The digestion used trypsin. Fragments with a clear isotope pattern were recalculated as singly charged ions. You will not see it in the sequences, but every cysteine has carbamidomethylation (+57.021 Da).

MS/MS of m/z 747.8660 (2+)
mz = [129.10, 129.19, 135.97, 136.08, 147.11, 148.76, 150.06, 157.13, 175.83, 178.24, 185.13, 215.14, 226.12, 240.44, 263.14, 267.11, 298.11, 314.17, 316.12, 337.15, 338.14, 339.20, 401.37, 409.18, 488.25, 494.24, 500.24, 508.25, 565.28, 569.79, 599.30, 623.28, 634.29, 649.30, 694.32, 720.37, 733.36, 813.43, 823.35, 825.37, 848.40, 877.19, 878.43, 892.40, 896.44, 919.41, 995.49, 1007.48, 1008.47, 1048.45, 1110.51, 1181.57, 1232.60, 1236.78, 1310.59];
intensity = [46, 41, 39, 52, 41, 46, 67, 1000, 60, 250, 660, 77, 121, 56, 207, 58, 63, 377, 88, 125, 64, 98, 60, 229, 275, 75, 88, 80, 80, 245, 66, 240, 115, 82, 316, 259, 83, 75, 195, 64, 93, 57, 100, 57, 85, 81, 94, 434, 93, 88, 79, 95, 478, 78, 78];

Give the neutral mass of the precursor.
Multiplying (m/z − 1.00728) by 2 gives a neutral mass of 1493.717 Da.

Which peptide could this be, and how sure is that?
ALEADVAAHEPQLM - 0.99

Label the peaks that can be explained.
{"150.06": "y1", "157.13": "a2", "185.13": "b2", "226.12": "internal-PQ", "263.14": "y2", "267.11": "internal-HE", "298.11": "internal-EAD-H2O", "314.17": "b3", "316.12": "internal-EAD", "338.14": "internal-AHE", "339.20": "internal-PQL", "409.18": "internal-AAHE", "488.25": "y4", "500.24": "b5", "599.30": "b6", "878.43": "b9", "896.44": "y8", "995.49": "y9", "1007.48": "b10", "1110.51": "y10", "1181.57": "y11", "1232.60": "b12", "1310.59": "y12"}

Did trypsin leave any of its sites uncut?
No missed sites.

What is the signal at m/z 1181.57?
Ion y11 is the peak at m/z 1181.57: the last 11 residues (ADVAAHEPQLM), charge 1+.

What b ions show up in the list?
b2, b3, b5, b6, b9, b10 and b12.

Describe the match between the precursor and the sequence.
Theoretical m/z = 747.8665, thus error = -0.7 ppm.